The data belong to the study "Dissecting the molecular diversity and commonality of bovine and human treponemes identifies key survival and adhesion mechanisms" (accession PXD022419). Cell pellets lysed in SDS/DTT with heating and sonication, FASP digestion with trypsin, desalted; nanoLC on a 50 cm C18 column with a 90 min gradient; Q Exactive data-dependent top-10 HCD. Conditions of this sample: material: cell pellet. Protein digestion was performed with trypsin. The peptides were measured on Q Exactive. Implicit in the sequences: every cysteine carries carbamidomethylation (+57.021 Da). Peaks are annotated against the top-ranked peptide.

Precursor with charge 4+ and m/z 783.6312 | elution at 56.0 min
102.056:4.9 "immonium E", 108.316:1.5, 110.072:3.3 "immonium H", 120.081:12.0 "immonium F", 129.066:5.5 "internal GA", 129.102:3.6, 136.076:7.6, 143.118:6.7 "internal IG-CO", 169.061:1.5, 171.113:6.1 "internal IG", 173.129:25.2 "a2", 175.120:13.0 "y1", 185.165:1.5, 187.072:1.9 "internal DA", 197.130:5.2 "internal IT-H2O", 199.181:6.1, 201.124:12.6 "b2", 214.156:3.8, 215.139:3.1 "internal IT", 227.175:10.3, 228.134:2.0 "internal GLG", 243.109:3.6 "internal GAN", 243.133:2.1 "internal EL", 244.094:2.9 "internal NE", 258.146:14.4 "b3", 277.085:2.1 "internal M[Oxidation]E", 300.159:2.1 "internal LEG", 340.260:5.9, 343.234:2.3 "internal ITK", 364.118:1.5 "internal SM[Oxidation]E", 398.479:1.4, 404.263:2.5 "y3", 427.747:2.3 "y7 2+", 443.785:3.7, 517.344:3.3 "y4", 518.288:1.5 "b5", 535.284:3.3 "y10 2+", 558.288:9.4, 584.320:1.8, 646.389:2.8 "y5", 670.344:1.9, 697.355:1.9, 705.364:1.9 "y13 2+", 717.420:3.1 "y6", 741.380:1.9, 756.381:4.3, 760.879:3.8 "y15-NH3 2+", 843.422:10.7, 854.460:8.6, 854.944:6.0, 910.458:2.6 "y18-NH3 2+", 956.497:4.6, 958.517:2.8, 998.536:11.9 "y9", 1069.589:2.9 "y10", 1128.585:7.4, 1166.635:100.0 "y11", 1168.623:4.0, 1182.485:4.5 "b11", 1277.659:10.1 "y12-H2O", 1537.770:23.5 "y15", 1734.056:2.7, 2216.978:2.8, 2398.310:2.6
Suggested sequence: SIGLFDADSM[Oxidation]ELEGLGANEPAGSHAEITKR
Estimated probability: 0.99
Calculated monoisotopic mass: 3130.4877 Da
Intensity explained: 72%
Bonds covered: 15 of 29
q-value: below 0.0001
Protein match: OmpA family protein (FUT82_06060, A0A0B7GTU0)
Residues: 127-156
Observed mass: 3130.496 Da
Residues the ladder does not order: S1-I2, L4-F5, D6-E11, L12-L15, G16-A17, N18-E19, G22-S23, T28-K29